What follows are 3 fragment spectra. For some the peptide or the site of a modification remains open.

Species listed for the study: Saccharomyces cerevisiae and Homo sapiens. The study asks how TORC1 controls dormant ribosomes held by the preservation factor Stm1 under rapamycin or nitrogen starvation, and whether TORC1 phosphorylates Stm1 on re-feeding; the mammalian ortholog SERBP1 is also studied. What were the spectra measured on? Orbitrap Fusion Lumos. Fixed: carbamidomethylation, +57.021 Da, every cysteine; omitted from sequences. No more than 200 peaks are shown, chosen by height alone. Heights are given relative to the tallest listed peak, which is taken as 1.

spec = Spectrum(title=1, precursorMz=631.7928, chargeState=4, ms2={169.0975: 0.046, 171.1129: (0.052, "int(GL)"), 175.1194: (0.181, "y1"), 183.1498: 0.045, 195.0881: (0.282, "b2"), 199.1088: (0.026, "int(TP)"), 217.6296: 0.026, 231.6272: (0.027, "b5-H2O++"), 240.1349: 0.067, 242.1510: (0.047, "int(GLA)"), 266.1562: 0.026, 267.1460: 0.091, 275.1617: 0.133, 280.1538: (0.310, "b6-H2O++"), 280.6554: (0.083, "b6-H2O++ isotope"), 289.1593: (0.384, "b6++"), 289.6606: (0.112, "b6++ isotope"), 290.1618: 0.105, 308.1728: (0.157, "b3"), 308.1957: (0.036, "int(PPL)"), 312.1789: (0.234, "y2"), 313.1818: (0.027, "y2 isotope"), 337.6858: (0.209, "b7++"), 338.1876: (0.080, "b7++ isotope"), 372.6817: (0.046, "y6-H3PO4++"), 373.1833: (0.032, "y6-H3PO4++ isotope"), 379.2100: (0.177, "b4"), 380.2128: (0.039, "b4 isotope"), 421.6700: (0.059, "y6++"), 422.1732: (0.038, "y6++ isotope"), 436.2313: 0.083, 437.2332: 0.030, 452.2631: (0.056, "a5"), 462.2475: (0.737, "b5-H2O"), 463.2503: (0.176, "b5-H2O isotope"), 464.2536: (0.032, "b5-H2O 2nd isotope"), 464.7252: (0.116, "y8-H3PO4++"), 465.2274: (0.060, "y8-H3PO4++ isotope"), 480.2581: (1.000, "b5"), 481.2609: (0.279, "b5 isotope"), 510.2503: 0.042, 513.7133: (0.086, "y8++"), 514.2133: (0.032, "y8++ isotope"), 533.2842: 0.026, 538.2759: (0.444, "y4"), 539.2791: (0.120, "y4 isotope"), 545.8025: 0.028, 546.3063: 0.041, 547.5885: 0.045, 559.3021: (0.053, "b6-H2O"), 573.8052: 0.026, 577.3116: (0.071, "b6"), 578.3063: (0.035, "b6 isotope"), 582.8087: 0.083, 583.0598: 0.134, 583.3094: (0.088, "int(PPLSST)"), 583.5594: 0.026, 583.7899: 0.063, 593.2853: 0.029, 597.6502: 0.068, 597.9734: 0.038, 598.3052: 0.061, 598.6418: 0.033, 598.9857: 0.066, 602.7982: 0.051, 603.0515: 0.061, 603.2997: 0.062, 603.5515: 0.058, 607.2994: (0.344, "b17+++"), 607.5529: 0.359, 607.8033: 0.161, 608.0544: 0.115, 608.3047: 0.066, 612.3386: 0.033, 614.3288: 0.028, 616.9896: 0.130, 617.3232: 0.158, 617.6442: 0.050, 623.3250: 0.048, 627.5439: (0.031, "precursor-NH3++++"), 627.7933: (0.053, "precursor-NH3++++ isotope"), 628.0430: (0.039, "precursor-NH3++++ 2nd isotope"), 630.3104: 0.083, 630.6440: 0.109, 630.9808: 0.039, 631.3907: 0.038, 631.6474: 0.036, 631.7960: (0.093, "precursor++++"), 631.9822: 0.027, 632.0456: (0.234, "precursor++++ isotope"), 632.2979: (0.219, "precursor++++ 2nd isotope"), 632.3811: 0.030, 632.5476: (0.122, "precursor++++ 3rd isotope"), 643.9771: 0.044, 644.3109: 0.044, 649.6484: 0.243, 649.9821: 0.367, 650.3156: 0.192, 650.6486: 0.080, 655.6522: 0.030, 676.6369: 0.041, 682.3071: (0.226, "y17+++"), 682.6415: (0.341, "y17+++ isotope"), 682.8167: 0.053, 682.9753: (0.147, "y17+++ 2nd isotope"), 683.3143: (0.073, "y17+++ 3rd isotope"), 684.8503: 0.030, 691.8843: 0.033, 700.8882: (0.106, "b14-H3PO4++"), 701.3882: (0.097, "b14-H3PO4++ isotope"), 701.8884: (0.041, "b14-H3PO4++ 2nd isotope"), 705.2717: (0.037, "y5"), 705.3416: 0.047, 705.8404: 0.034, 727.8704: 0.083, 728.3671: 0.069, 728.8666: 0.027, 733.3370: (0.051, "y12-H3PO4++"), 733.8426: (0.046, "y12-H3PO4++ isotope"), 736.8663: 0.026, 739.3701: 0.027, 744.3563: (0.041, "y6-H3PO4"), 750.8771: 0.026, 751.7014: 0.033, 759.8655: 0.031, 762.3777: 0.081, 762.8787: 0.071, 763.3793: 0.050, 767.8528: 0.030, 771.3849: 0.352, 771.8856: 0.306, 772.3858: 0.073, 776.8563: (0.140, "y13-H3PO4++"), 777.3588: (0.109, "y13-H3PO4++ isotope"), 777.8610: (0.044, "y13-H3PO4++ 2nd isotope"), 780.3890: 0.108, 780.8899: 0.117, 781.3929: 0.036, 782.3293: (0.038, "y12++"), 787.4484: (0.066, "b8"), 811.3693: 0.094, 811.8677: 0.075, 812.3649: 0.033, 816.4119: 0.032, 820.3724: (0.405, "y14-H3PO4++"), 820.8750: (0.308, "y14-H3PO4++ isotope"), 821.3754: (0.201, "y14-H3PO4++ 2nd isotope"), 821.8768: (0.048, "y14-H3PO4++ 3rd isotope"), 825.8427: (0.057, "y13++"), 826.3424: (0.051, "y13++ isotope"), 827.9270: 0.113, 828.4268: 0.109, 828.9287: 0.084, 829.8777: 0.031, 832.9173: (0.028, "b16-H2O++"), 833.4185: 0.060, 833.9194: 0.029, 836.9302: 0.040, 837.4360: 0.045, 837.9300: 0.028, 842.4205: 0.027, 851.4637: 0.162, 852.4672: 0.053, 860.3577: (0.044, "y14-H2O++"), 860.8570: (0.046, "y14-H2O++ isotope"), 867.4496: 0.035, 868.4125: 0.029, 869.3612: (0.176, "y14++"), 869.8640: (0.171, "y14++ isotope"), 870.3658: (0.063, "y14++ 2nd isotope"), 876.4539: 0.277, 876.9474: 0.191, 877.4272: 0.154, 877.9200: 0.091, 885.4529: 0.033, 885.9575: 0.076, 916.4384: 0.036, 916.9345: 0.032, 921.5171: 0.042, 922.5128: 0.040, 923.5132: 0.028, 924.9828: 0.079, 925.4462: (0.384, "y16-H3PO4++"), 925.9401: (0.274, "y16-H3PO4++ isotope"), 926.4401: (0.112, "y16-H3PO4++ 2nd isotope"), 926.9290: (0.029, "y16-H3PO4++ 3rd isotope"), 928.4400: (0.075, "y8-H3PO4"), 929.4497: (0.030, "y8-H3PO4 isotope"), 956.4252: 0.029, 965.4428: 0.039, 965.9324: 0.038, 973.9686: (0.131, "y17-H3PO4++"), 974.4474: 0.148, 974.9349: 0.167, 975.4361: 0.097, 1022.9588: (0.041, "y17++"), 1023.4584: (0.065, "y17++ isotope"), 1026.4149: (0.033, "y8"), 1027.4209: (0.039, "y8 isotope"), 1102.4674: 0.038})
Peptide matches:
  HGLATPPLSSTLRS(+79.97)PSHS(+79.97)PEHR [90%]
  HGLATPPLSST(+79.97)LRSPSHS(+79.97)PEHR [10%]
Same sequence; the site is what is uncertain.
Theoretical neutral mass: 2523.1421 Da; Bonds covered: 15 of 21; Measured neutral mass: 2523.142 Da

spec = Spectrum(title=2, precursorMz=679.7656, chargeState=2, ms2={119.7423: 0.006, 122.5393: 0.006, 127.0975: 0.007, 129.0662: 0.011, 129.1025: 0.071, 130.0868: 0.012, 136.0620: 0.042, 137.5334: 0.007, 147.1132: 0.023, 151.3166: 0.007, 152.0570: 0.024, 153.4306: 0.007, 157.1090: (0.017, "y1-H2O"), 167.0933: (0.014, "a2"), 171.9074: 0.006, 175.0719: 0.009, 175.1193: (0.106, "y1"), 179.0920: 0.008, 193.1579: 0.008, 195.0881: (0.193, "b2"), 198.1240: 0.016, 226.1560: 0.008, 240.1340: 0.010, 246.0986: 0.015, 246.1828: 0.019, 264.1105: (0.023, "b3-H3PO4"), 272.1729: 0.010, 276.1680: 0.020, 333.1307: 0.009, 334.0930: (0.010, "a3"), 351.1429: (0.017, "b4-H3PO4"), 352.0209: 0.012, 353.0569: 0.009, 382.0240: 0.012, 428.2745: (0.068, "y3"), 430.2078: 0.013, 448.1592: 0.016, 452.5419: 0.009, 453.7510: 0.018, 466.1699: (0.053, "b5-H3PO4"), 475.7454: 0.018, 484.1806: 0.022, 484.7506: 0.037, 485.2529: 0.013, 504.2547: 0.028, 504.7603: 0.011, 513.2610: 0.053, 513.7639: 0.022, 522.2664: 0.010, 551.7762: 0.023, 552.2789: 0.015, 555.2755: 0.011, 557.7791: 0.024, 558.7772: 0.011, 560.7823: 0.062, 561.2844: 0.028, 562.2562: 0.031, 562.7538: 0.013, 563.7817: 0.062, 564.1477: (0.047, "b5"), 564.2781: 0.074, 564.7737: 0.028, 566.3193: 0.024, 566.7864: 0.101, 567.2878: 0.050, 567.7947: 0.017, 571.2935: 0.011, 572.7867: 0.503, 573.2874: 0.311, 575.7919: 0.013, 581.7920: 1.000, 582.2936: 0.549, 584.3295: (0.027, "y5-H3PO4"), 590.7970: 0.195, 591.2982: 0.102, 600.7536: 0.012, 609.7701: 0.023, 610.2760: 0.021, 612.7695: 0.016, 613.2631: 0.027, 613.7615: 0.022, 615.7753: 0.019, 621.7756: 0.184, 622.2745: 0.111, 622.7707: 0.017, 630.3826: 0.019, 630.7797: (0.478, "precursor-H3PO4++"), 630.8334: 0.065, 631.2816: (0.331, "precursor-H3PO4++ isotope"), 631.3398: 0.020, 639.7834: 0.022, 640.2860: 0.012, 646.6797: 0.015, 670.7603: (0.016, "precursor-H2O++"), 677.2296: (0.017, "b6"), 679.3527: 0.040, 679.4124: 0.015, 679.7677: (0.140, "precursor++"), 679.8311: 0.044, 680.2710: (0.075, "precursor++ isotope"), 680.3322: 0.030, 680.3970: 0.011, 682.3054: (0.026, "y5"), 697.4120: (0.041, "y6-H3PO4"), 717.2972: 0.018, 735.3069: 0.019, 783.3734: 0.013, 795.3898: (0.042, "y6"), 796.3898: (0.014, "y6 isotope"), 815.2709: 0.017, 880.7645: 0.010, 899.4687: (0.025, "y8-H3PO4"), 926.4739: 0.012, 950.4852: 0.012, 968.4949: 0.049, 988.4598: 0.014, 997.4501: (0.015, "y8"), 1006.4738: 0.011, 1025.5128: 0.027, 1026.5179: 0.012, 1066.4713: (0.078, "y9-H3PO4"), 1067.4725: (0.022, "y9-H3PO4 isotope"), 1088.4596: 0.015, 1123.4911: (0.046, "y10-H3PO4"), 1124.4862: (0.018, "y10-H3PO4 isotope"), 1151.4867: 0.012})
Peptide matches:
  HGS(+79.97)SDISS(+79.97)PRR [80%]
  HGS(+79.97)SDIS(+79.97)SPRR [15%]
Same sequence; the site is what is uncertain.
Measured neutral mass: 1357.517 Da

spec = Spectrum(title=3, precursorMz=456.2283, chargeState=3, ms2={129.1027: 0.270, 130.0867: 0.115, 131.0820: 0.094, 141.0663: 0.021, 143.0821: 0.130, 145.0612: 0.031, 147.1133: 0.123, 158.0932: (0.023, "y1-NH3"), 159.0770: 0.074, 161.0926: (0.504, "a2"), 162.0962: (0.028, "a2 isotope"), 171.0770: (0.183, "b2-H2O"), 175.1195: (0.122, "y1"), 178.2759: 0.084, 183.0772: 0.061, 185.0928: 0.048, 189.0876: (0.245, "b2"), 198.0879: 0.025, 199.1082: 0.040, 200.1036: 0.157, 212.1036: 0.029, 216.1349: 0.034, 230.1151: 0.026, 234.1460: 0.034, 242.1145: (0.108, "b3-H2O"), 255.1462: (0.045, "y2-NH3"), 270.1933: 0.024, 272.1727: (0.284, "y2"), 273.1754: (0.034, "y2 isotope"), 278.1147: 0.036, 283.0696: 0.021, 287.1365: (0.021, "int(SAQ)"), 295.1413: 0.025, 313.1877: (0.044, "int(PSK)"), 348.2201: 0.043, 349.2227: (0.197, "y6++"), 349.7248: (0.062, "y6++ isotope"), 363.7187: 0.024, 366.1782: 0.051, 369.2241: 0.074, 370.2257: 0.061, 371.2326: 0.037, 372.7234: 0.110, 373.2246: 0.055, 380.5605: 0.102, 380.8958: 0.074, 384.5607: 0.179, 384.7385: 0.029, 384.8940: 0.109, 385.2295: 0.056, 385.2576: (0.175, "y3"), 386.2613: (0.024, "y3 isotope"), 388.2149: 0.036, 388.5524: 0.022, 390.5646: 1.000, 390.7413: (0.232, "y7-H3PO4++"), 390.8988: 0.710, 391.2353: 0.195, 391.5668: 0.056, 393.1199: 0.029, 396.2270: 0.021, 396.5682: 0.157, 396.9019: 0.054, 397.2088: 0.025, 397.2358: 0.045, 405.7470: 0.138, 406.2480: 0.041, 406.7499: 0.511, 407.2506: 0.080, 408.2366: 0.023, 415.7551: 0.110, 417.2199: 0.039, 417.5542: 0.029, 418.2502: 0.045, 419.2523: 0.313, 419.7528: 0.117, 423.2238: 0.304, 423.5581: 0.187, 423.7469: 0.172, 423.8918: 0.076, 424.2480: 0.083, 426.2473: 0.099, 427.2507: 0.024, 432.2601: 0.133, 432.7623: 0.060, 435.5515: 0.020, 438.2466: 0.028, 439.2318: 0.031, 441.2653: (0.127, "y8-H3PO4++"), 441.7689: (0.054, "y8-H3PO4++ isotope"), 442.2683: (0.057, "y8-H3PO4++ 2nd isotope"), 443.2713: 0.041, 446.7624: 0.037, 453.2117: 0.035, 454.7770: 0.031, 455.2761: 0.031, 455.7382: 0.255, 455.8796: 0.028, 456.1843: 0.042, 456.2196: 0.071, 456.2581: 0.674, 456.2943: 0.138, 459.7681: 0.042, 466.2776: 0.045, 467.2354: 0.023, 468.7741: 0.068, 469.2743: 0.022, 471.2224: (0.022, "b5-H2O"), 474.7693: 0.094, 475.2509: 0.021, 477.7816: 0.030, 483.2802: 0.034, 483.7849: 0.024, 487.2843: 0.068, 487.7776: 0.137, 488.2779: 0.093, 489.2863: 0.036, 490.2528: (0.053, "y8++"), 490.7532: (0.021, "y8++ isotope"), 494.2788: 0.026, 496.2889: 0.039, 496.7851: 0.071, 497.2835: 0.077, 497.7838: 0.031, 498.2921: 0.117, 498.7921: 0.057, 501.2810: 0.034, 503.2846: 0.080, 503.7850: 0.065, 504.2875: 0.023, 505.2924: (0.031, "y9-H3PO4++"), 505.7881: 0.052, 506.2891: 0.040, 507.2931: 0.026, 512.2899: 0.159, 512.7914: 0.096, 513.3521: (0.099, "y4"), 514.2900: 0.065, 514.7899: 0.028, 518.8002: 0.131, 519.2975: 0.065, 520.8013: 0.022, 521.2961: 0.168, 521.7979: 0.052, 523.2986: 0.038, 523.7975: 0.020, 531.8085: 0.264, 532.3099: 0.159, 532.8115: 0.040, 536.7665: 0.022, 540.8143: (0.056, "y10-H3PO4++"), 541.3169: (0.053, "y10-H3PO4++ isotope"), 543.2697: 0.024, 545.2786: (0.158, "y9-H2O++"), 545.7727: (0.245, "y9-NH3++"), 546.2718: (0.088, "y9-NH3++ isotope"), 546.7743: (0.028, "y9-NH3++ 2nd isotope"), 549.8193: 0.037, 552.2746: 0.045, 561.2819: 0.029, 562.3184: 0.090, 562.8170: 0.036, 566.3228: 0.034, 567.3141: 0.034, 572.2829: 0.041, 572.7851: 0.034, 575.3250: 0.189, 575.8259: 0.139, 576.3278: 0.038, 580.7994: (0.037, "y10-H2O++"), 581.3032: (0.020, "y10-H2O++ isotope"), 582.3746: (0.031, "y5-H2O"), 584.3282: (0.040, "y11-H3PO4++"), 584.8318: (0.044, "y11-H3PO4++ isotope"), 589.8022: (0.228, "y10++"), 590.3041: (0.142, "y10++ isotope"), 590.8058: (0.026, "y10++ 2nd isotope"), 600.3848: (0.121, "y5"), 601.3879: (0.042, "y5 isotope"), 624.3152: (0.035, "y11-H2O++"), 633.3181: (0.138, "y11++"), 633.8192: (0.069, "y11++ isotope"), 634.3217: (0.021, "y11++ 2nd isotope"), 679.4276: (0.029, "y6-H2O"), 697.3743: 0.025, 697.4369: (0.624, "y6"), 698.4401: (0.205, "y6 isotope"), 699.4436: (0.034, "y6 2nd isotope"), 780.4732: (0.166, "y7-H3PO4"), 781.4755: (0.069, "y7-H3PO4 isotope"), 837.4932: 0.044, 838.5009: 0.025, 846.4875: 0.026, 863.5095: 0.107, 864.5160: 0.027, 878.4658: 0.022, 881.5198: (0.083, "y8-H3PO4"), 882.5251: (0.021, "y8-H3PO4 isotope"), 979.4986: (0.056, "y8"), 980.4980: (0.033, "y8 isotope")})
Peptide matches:
  TSAQTT(+79.97)PSKIPR [98%]
Theoretical neutral mass: 1365.6653 Da; Bonds covered: 9 of 11; Measured neutral mass: 1365.663 Da